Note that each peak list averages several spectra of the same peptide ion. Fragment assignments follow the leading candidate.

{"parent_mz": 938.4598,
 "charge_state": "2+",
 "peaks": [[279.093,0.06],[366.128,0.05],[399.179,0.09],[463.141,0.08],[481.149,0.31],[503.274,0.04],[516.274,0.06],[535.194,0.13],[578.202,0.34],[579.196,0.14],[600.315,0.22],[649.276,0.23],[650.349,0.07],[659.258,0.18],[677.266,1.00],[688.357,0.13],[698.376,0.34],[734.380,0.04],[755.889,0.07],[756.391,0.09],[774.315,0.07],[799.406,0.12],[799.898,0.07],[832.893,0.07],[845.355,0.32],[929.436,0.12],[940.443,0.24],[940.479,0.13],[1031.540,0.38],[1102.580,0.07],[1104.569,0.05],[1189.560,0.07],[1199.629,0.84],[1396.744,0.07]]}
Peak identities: y5 503.27, y7 +NA 688.36, y10 +PFV 1031.54, y10(2+) 516.27, y11 +A 1102.58, y12 +P 1199.63, y12(2+) 600.32, y14(2+) +PV 698.38, y15(2+) +D 755.89, y16(2+) +S 799.41, b2 +DY 279.09, b3 +S 366.13, b4 +D 481.15, b5 +P 578.20, b6 +V 677.27, b7 +P 774.32, b8 +A 845.36, b4-H2O 463.14, b6-H2O 659.26, a6 649.28, p-H2O(2+) 929.44, int(SDPV) 399.18, b5 iso1 579.20, y15(2+) iso1 756.39, y16(2+) iso1 799.90
Candidate: DYSDPVPAPFVNAGELGK
Match confidence: firm
PTMs: none
Intensity explained: 86%
Backbone bonds with an ion: 9 of 17
Residues whose order the peaks leave open: D1-Y2, P9-V11, N12-A13, G14-K18

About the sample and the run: The sample was taken from Zea mays. How were the ions fragmented? By CID.